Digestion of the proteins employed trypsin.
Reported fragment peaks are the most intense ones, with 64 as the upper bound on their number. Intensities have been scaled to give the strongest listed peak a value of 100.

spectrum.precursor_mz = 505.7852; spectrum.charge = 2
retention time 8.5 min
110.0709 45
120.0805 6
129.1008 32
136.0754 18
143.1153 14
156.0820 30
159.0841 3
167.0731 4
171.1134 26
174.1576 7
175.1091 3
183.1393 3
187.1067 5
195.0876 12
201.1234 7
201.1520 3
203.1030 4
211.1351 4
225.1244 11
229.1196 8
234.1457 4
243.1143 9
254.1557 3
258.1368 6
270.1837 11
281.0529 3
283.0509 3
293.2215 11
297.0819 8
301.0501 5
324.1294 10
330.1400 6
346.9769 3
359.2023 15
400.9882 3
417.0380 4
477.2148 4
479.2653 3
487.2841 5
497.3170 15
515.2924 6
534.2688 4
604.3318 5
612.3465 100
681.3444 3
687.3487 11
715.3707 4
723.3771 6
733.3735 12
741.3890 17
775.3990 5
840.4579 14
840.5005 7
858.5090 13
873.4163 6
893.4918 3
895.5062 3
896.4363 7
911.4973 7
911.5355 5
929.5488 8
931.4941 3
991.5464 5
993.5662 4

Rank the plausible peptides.
VAVEPGVPSR
P(correct): 99%
Also possible: none

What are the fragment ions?
612.3465,y6
171.1134,b2
741.3890,y7
359.2023,y3
143.1153,a2
840.4579,y8
270.1837,b3
911.4973,y9
515.2924,y5
723.3771,y7-H2O
893.4918,y9-H2O